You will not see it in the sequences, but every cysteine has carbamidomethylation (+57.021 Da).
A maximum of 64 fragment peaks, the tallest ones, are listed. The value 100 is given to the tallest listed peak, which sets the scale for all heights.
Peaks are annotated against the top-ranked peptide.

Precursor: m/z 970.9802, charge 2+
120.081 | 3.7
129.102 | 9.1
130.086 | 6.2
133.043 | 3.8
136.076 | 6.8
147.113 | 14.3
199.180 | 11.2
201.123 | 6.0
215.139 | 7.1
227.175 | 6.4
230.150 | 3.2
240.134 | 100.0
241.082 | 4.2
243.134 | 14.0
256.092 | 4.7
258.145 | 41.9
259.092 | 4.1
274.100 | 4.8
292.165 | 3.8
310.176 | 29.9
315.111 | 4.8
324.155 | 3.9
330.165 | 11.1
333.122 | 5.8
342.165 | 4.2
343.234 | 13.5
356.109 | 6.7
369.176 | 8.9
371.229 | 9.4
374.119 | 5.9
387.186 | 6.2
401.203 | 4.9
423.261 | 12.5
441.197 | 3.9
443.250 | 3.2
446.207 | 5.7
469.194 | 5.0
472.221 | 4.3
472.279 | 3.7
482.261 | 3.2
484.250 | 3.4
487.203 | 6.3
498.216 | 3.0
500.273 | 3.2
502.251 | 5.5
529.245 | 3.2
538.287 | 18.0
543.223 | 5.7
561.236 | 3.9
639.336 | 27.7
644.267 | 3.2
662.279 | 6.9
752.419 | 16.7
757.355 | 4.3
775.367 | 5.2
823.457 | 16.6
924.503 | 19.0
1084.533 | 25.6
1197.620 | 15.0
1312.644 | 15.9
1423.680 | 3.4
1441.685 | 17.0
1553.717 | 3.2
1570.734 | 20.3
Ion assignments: 147.113 (y(1) +K), 310.176 (y(2) +Y), 423.261 (y(3) +I), 538.287 (y(4) +D), 639.336 (y(5) +T), 752.419 (y(6) +L), 823.457 (y(7) +A), 924.503 (y(8) +T), 1084.533 (y(9) +C), 1197.620 (y(10) +L), 1312.644 (y(11) +D), 1441.685 (y(12) +E), 1570.734 (y(13) +E), 258.145 (b(3) +GSL), 371.229 (b(4) +I), 500.273 (b(5) +E), 129.102 (y(1)-H2O), 130.086 (y(1)-NH3), 292.165 (y(2)-H2O), 1423.680 (y(12)-H2O), 1553.717 (y(13)-NH3), 240.134 (b(3)-H2O), 482.261 (b(5)-H2O), 230.150 (a(3)), 343.234 (a(4)), 472.279 (a(5)), 199.180 (LI-CO internal), 201.123 (SL internal), 215.139 (LT internal), 227.175 (LI internal), 241.082 (EE-H2O internal), 243.134 (IE internal), 259.092 (EE internal), 315.111 (CTA-H2O internal), 330.165 (LTD internal), 333.122 (CTA internal), 356.109 (EED-H2O internal), 374.119 (EED internal), 401.203 (ALTD internal), 443.250 (SLIE internal), 446.207 (LCTA internal), 487.203 (IEED internal), 133.043 (immonium C(cam)), 136.076 (immonium Y)
Best candidate: GSLIEEDLCTALTDIYK
Reliability: near certain
PTMs: only the fixed ones; Error: +0.5 ppm; Measured neutral mass: 1939.946 Da; Order not fixed by the main ion series: G1-L3

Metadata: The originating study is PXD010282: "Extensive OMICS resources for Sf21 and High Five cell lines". The study's record names Spodoptera frugiperda and Trichoplusia ni. The sample: strain: Sf21; material: cells; extract: tryptic peptides, high pH reversed-phase prefractionated; method: MaxQuant Andromeda peak list, HCD FTMS. The digestion used trypsin. Note that fragments of known charge are reported as if singly charged.